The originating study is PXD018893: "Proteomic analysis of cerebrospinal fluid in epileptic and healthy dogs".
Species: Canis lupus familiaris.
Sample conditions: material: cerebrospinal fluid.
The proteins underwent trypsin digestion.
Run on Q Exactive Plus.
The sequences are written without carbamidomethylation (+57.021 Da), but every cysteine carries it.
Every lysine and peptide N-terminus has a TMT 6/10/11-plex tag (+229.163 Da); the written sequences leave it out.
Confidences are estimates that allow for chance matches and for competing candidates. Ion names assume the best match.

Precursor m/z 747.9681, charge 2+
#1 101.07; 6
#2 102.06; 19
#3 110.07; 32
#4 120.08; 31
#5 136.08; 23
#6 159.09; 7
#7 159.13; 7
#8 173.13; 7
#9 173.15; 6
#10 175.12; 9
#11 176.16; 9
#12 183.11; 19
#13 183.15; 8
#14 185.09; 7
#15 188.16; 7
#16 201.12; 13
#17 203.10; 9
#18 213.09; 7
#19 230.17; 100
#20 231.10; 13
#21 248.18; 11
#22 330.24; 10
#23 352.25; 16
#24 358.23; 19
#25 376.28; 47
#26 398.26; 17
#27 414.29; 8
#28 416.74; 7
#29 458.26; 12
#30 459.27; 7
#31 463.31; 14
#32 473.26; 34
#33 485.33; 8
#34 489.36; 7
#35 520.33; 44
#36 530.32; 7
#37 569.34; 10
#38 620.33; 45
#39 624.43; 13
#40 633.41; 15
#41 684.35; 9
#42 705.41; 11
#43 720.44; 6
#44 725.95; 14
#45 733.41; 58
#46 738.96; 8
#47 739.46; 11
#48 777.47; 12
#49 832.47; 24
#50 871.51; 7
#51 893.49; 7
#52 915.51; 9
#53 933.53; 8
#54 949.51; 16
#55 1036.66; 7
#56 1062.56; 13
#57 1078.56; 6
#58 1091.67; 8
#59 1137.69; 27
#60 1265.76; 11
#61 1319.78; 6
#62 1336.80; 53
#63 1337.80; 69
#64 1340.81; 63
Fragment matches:
  376.28 y(1)
  489.36 y(2)
  1036.66 y(7)
  1137.69 y(8)
  358.23 b(1)
  459.27 b(2)
  530.32 b(3)
  893.49 b(6)
  330.24 a(1)
  738.96 p-H2O²⁺
  739.46 p-NH3²⁺
  101.07 Q immonium
  230.17 intact tag
Possible sequences:
1. QTALVELLK with a sodium ion in place of a proton (+21.982 Da); the site is not settled [40%]
Observed mass: 1493.922 Da